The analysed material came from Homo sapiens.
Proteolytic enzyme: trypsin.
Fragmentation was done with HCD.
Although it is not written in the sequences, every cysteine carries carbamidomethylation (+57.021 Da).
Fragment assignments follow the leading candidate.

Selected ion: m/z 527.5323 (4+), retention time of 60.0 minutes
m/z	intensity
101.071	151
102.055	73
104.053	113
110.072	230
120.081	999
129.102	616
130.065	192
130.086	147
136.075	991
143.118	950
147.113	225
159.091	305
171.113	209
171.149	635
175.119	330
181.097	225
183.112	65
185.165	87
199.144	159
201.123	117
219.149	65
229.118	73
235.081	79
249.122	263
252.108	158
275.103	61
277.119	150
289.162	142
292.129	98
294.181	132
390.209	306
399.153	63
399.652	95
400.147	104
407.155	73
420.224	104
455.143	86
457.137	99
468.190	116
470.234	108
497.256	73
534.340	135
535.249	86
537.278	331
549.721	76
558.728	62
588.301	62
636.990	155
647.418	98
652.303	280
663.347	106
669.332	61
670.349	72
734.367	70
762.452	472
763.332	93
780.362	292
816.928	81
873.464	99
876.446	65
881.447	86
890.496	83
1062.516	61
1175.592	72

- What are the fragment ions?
  147.113 = y1, 420.224 = y3, 535.249 = y4, 663.347 = y5, 876.446 = y7, 1062.516 = y9, 1175.592 = y10, 588.301 = y10(2+), 816.928 = y14(2+), 881.447 = y15(2+), 636.990 = y16(3+), 199.144 = b2, 129.102 = y1-18, 130.086 = y1-17, 171.149 = a2, 102.055 = imm. E, 120.081 = imm. F, 159.091 = imm. W

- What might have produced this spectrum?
  VVFEQ(+0.98)TKVIADNVKDWSK [almost certain, 99%]